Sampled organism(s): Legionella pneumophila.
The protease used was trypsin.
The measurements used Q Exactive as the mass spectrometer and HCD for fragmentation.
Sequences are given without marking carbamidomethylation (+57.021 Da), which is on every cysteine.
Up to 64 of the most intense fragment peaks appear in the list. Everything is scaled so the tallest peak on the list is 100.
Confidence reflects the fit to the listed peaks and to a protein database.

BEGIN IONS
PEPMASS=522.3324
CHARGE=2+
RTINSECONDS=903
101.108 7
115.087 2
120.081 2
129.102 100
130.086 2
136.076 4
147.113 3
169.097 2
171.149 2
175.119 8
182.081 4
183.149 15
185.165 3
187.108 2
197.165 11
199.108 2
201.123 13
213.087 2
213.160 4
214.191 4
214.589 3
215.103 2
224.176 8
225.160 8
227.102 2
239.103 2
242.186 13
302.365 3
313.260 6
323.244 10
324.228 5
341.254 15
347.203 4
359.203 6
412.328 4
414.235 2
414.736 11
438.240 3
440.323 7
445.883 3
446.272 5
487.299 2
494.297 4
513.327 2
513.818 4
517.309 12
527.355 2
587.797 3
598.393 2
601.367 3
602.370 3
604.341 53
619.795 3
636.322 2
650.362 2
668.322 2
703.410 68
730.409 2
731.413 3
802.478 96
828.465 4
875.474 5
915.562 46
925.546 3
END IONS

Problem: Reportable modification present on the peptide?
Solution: Nope.

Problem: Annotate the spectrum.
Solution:
  101.108 a1
  169.097 int. VS-H2O
  175.119 y1
  185.165 int. LV-CO
  187.108 int. VS
  213.160 int. LV
  214.191 a2
  224.176 b2-H2O
  225.160 b2-NH3
  242.186 b2
  313.260 a3
  323.244 b3-H2O
  324.228 b3-NH3
  341.254 b3
  347.203 y3
  412.328 a4
  440.323 b4
  446.272 y4
  513.327 prec-H2O²⁺
  513.818 prec-NH3²⁺
  517.309 y5
  527.355 b5
  598.393 b6
  604.341 y6
  703.410 y7
  802.478 y8
  915.562 y9

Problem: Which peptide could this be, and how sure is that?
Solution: KLVVSAVATR
Confidence: very strong, 99%
Likely also present: DLPDTM(ox)PQYKPSR [z=3] - y3 359.203, y4 487.299, y5 650.362, y7 875.474